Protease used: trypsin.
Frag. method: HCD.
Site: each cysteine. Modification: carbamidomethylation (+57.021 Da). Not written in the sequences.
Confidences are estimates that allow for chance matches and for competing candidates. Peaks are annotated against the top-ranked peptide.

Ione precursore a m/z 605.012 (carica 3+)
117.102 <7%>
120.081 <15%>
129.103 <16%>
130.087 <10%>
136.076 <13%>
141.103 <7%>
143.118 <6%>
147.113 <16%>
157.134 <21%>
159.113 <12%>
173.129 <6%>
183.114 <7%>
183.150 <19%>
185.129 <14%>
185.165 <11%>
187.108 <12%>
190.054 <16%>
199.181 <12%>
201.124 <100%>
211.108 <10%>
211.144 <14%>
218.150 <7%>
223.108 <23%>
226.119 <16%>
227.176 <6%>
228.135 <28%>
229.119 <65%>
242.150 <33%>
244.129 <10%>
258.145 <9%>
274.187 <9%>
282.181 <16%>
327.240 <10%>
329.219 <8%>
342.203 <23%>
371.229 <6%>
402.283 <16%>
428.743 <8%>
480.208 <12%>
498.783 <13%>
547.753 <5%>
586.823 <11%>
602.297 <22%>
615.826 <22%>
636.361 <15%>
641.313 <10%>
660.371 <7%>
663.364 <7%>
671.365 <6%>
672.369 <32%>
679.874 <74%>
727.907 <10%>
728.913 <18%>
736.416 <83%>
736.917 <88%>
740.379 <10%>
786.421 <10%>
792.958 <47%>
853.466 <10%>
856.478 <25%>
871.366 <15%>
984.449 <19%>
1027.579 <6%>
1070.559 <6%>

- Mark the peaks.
  y(1) at 147.113 | y(3) at 402.283 | y(5) at 660.371 | y(9)^2+ at 586.823 | y(10)^2+ at 636.361 | y(11)^2+ at 679.874 | y(12)^2+ at 736.416 | y(13)^2+ at 792.958 | b(2) at 229.119 | b(3) at 342.203 | y(1)-18 at 129.103 | y(1)-17 at 130.087 | y(11)-17^2+ at 671.365 | y(12)-17^2+ at 727.907 | b(2)-18 at 211.108 | a(2) at 201.124 | int. SV-28 at 159.113 | int. SV at 187.108 | int. LI-28 at 199.181 | int. LI at 227.176 | int. LQ at 242.150 | y(12)^2+ isotope at 736.917

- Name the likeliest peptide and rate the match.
  DLILSVLQRDEEVRK (prob. 99%)

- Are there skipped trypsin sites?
  2 in total, after R9 and R14.

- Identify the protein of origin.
  Synaptotagmin-like protein 4 (SYTL4, Q96C24), residues 16 to 30.

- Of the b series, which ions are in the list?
  b2 and b3.

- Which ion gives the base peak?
  The peak at m/z 201.124 is assigned to a(2), which represents the first 2 residues (DL), charge 1+, minus CO.